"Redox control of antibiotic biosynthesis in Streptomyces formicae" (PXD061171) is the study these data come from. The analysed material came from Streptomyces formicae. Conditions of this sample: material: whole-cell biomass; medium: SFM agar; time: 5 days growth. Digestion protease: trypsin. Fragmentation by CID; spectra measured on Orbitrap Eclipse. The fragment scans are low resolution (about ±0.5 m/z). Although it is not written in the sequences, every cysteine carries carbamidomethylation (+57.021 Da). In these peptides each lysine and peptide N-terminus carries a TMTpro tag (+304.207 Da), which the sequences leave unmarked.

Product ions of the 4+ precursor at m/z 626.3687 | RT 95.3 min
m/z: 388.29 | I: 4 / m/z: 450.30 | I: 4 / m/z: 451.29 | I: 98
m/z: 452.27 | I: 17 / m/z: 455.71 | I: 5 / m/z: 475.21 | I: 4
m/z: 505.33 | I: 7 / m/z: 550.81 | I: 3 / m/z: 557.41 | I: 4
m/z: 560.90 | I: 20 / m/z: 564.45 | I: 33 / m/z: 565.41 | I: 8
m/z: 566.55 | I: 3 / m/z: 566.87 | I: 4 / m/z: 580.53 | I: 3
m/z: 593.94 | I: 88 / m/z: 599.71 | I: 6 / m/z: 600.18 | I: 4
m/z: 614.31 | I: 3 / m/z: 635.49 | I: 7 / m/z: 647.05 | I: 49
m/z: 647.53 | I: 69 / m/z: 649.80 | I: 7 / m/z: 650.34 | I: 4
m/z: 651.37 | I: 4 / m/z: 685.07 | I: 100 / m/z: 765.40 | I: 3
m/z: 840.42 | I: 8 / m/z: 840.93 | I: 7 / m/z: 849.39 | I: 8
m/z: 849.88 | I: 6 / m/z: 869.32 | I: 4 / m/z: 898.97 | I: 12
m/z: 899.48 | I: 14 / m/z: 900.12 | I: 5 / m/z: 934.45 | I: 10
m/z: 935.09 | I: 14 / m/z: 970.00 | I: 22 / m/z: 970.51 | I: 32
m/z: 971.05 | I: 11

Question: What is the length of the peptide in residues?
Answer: 19 amino acid residues.

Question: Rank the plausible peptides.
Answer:
#1 SLGSDNAINIVHATVAALK: secure

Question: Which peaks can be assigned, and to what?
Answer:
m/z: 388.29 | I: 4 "?" / m/z: 450.30 | I: 4 "?" / m/z: 451.29 | I: 98 "y1"
m/z: 452.27 | I: 17 "y1 isotope" / m/z: 455.71 | I: 5 "?" / m/z: 475.21 | I: 4 "?"
m/z: 505.33 | I: 7 "b2" / m/z: 550.81 | I: 3 "?" / m/z: 557.41 | I: 4 "?"
m/z: 560.90 | I: 20 "?" / m/z: 564.45 | I: 33 "y2" / m/z: 565.41 | I: 8 "y2 isotope"
m/z: 566.55 | I: 3 "?" / m/z: 566.87 | I: 4 "?" / m/z: 580.53 | I: 3 "?"
m/z: 593.94 | I: 88 "?" / m/z: 599.71 | I: 6 "?" / m/z: 600.18 | I: 4 "?"
m/z: 614.31 | I: 3 "?" / m/z: 635.49 | I: 7 "y3" / m/z: 647.05 | I: 49 "?"
m/z: 647.53 | I: 69 "?" / m/z: 649.80 | I: 7 "?" / m/z: 650.34 | I: 4 "?"
m/z: 651.37 | I: 4 "?" / m/z: 685.07 | I: 100 "?" / m/z: 765.40 | I: 3 "?"
m/z: 840.42 | I: 8 "?" / m/z: 840.93 | I: 7 "?" / m/z: 849.39 | I: 8 "b14 2+"
m/z: 849.88 | I: 6 "?" / m/z: 869.32 | I: 4 "?" / m/z: 898.97 | I: 12 "?"
m/z: 899.48 | I: 14 "b15 2+" / m/z: 900.12 | I: 5 "?" / m/z: 934.45 | I: 10 "b16 2+"
m/z: 935.09 | I: 14 "?" / m/z: 970.00 | I: 22 "?" / m/z: 970.51 | I: 32 "b17 2+"
m/z: 971.05 | I: 11 "?"

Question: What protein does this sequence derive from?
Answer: Small ribosomal subunit protein uS5 (rpsE, A0A291QDF2), residues 149 to 167.